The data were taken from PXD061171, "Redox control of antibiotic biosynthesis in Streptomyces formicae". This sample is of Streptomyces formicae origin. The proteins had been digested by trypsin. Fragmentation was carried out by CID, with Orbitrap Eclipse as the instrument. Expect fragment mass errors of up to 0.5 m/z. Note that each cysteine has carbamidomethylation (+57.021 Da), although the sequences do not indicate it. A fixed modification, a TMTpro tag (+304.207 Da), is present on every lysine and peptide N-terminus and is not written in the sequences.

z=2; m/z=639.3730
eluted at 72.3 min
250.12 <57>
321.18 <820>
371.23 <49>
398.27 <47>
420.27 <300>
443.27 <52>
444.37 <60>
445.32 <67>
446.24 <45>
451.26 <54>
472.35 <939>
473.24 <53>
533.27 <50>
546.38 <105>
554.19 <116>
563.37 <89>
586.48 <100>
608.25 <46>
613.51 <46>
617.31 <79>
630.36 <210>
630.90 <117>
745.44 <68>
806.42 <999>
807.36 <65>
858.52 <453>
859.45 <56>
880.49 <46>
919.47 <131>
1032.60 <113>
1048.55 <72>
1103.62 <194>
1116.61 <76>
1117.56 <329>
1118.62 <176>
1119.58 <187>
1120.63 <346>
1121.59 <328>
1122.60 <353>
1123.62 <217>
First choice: DLTGDLLAR, 99%
Modifications: only the fixed ones; Formula: C49[13C]7H97N13[15N]2O18; Matched intensity: 48%; Bond coverage: 6 of 8; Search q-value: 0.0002; From protein: Transcriptional regulator, TetR family (KY5_7343, A0A291QKY8); Species: Streptomyces formicae; Neutral mass: 1276.731 Da; Order not shown by the fragments: T3-D5
Fragment ions:
420.27 b(1)
472.35 y(4)
473.24 y(4) M+1
533.27 b(2)
617.31 b(3)-NH3
630.36 prec-H2O²⁺
745.44 y(7)
806.42 b(5)
807.36 b(5) M+1
858.52 y(8)
859.45 y(8) M+1
919.47 b(6)
1032.60 b(7)
1103.62 b(8)